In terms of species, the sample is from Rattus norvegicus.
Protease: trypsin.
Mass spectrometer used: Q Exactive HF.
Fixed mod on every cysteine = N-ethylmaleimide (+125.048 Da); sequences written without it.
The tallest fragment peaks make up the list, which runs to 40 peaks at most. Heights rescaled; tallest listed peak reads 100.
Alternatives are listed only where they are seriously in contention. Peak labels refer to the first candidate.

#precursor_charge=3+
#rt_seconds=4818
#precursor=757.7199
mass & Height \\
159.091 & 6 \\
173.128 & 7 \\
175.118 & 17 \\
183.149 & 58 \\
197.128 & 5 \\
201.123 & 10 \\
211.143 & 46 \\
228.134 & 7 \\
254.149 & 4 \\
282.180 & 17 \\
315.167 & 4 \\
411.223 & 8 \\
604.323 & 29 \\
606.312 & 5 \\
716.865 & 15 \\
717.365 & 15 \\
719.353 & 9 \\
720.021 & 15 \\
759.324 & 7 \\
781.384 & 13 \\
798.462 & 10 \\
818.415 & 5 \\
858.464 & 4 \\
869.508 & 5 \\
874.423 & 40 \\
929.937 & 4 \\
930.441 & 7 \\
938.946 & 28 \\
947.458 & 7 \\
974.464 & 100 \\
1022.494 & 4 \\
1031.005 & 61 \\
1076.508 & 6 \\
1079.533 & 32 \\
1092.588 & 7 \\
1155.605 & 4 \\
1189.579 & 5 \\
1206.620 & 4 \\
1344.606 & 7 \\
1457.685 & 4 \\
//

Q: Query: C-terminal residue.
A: Residue: arginine (R).

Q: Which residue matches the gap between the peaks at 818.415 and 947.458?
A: The spacing comes out at 129.043. That corresponds to glutamate (E), residue mass 129.043.

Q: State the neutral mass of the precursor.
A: It comes to 2270.138 Da, via (m/z − 1.00728) × 3.

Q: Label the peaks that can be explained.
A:
ion	m/z
imm. W	159.091
y1	175.118
a2	183.149
b2	211.143
internal PLA	282.180
internal PLAE	411.223
y5	604.323
y12++	716.865
y12++ iso1	717.365
y6	719.353
y18+++	720.021
y13++	781.384
y7	818.415
y14++	874.423
y15-H2O++	929.937
y8-NH3	930.441
y15++	938.946
y8	947.458
y16++	974.464
y17-NH3++	1022.494
y17++	1031.005
y9	1076.508
y18++	1079.533
y10	1189.579

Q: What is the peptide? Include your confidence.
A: IPLAEWESRIEEVDAQMVR
Confidence in the match: almost certain